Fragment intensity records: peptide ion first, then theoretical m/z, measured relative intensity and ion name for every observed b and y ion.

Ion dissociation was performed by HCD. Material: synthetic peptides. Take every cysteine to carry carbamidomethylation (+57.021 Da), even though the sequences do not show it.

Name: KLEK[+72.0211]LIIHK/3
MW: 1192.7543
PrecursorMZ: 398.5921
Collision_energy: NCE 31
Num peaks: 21
142.589 12 y2++
147.113 50 y1
242.186 9 b2
255.674 7 y4++
284.172 100 y2
286.176 36 b4++
312.216 2 y5++
371.229 28 b3
397.256 60 y3
412.274 16 y6++
476.795 12 y7++
510.340 67 y4
524.332 13 b8++
533.337 24 y8++
571.345 64 b4
623.424 35 y5
684.429 43 b5
797.513 7 b6
823.540 11 y6
910.597 6 b7
952.583 6 y7

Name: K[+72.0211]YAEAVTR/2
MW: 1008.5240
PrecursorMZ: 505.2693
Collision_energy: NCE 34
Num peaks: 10
175.119 100 y1
276.167 8 y2
364.187 6 b2
375.235 6 y3
435.224 6 b3
446.272 13 y4
575.315 13 y5
646.352 67 y6
809.415 43 y7
835.420 11 b7

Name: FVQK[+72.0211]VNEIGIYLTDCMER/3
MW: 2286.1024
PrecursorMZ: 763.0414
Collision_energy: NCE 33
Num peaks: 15
175.119 100 y1
247.144 28 b2
304.162 41 y2
355.633 26 y5++
375.203 43 b3
459.240 20 b7++
544.293 21 b9++
575.319 67 b4
674.387 66 b5
788.430 18 b6
917.473 70 b7
1030.557 12 b8
1087.578 97 b9
1200.662 20 b10
1257.560 22 y10

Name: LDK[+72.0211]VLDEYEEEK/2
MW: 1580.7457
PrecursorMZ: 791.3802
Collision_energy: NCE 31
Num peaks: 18
147.113 35 y1
229.118 16 b2
276.155 8 y2
429.234 100 b3
528.303 10 b4
534.241 11 y4
589.285 6 b9++
677.325 5 y10++
697.304 11 y5
718.327 1 b11++
734.838 2 y11++
826.346 10 y6
941.373 45 y7
1048.520 1 b8
1054.458 53 y8
1153.526 37 y9
1177.562 1 b9
1353.642 5 y10

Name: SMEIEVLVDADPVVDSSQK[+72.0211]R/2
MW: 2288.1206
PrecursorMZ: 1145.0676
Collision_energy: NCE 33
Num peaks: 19
175.119 9 y1
219.080 15 b2
348.122 25 b3
375.235 3 y2
461.206 11 b4
590.249 13 b5
590.326 3 y4
677.358 38 y5
689.317 11 b6
792.385 12 y6
802.401 3 b7
891.453 6 y7
1087.574 100 y9
1202.601 10 y10
1273.638 12 y11
1388.665 28 y12
1487.734 18 y13
1600.818 13 y14
1699.886 6 y15

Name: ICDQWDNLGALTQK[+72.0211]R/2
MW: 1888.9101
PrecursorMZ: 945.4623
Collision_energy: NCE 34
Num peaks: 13
175.119 40 y1
375.235 14 y2
503.294 17 y3
604.341 34 y4
717.425 30 y5
788.462 17 y6
845.484 100 y7
958.568 25 y8
1072.611 42 y9
1187.638 56 y10
1373.717 39 y11
1501.776 9 y12
1616.803 19 y13

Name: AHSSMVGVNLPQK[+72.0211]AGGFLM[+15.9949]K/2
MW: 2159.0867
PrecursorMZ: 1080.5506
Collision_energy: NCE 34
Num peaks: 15
147.113 20 y1
209.103 100 b2
294.148 14 y2
296.135 36 b3
383.167 13 b4
407.232 7 y3
514.208 24 b5
613.276 15 b6
668.344 13 y6
739.381 10 y7
769.366 19 b8
883.409 17 b9
996.493 21 b10
1164.608 24 y10
1547.825 11 y14

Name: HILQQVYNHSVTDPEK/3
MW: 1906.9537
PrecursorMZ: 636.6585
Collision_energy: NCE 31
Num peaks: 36
147.113 56 y1
187.108 7 y3++
246.650 2 b4++
251.150 52 b2
276.155 14 y2
310.679 8 b5++
360.214 11 b6++
364.234 12 b3
373.208 100 y3
456.725 7 y8++
488.235 13 y4
492.293 9 b4
513.746 5 y9++
567.296 13 b9++
589.283 12 y5
595.278 6 y10++
610.812 14 b10++
620.352 12 b5
660.346 1 b11++
688.351 10 y6
708.841 3 y12++
710.870 1 b12++
719.420 12 b6
768.384 42 b13++
775.383 14 y7
816.910 2 b14++
829.413 22 y14++
882.483 6 b7
885.955 3 y15++
912.442 8 y8
996.526 10 b8
1026.485 5 y9
1189.548 9 y10
1288.617 4 y11
1416.675 1 y12
1535.760 1 b13

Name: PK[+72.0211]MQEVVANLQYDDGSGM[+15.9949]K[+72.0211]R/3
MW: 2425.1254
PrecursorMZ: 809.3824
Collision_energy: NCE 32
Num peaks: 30
175.119 82 y1
298.176 43 b2
343.663 5 b5++
375.235 22 y2
393.197 22 b6++
429.217 45 b3
442.731 33 b7++
478.250 22 b8++
535.271 14 b9++
557.275 31 b4
558.735 5 y9++
579.292 20 y4
591.813 35 b10++
666.324 13 y5
679.306 11 y11++
686.318 48 b5
723.345 28 y6
785.386 100 b6
838.372 24 y7
884.455 37 b7
935.436 4 y16++
953.399 33 y8
955.492 23 b8
999.465 32 y17++
1064.985 2 y18++
1069.535 22 b9
1116.463 45 y9
1126.514 2 b19++
1244.521 21 y10
1471.648 2 y12

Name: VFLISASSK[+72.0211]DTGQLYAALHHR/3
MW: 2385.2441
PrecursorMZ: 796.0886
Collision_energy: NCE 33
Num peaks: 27
175.119 17 y1
225.122 2 y3++
247.144 100 b2
312.178 26 y2
360.228 37 b3
434.233 2 y7++
449.237 29 y3
562.321 14 y4
633.358 21 y5
633.839 8 y11++
691.352 5 y12++
704.395 28 y6
791.410 10 y13++
834.926 15 y14++
867.458 38 y7
878.442 30 y15++
913.961 21 y16++
957.477 71 y17++
980.542 24 y8
1014.019 24 y18++
1070.561 17 y19++
1108.601 7 y9
1144.095 3 y20++
1165.623 20 y10
1266.670 24 y11
1381.697 27 y12
1581.813 5 y13

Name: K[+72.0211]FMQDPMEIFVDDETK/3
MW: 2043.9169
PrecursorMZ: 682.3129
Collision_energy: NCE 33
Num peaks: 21
147.113 7 y1
248.160 24 y2
348.192 28 b2
361.663 3 b5++
377.203 9 y3
410.189 25 b6++
427.201 2 y7++
479.232 23 b3
492.230 25 y4
607.257 47 y5
662.310 1 y11++
706.325 63 y6
722.318 80 b5
819.371 17 b6
853.394 100 y7
950.411 21 b7
966.478 35 y8
1079.454 30 b8
1095.520 23 y9
1192.538 6 b9
1226.561 3 y10